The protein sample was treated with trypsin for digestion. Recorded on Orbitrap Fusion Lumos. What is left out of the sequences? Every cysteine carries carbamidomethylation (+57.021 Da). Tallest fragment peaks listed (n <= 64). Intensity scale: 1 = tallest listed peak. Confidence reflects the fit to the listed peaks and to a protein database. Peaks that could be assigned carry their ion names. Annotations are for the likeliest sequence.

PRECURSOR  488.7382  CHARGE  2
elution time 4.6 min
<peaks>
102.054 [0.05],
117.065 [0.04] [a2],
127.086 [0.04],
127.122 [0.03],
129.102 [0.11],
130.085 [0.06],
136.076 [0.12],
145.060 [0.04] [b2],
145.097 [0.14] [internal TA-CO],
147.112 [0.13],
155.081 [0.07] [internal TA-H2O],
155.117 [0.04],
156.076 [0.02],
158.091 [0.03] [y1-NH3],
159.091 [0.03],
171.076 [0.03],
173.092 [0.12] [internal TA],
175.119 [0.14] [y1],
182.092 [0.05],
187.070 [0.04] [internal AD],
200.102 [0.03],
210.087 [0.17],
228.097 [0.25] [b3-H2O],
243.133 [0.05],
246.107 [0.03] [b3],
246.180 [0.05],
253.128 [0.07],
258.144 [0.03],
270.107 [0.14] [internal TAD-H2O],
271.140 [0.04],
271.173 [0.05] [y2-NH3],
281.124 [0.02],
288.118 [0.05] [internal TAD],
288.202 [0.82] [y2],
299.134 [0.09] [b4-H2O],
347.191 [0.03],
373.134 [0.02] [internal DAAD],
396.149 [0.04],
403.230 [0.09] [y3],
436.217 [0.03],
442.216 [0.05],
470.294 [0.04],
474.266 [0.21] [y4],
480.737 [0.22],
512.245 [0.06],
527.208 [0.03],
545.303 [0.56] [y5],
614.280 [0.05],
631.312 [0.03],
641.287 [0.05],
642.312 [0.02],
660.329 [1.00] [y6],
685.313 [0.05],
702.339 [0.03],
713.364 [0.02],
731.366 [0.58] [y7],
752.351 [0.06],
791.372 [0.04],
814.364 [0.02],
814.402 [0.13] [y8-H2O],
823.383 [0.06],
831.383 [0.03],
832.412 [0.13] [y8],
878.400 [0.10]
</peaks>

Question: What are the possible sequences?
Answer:
1) GSTADAADLR (almost certain, 99%)

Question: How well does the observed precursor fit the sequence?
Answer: Theory gives m/z 488.7383; the error is then -0.3 ppm.